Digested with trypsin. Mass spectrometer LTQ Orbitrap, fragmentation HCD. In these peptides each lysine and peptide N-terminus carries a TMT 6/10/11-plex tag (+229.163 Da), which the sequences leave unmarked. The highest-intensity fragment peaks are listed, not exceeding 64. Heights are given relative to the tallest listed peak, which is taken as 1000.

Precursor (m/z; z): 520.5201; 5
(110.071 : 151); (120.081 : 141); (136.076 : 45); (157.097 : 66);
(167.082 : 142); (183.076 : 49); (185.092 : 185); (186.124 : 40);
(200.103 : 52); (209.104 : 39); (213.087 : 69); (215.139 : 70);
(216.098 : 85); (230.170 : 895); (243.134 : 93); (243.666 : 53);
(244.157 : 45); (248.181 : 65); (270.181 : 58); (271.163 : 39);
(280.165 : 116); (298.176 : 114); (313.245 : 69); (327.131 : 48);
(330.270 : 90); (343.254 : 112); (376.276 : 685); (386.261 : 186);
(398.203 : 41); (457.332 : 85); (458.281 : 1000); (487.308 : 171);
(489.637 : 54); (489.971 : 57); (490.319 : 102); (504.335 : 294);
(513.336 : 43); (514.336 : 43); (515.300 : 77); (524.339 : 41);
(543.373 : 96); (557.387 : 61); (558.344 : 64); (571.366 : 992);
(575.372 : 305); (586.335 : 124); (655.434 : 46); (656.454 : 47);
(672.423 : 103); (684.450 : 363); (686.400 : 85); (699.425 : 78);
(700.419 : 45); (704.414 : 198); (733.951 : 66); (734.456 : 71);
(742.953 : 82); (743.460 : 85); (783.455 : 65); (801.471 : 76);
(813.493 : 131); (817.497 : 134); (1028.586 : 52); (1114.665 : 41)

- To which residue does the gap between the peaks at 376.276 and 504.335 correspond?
  Subtraction gives 128.059, which matches the residue mass of glutamine (Q) (128.059).

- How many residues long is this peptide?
  The peptide is 17 residues long.

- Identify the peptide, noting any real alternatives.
  LDIIETNVKPSILEAQK
Probability: 99%

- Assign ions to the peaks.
  157.10 internal-PS-CO | 167.08 internal-PS-H2O | 185.09 internal-PS | 200.10 internal-AQ | 215.14 internal-IE-CO | 216.10 internal-TN | 230.17 cleaved tag | 243.13 internal-IE | 244.16 y2-NH3++ | 280.17 internal-PSI-H2O | 298.18 internal-PSI | 343.25 b1 | 376.28 y1 | 457.33 internal-VK | 458.28 b2 | 487.31 y2-NH3 | 504.34 y2 | 524.34 y10+++ | 543.37 a3 | 558.34 y3-NH3 | 571.37 b3 | 575.37 y3 | 655.43 internal-KPSI | 656.45 a4 | 672.42 internal-TNVK | 684.45 b4 | 686.40 y4-H2O | 704.41 y4 | 733.95 b9-H2O++ | 734.46 b9-H2O++ iso1 | 742.95 b9++ | 743.46 b9++ iso1 | 813.49 b5 | 817.50 y5 | 1028.59 b7 | 1114.67 y8

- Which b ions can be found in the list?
  b1, b2, b3, b4, b5, b7 and b9.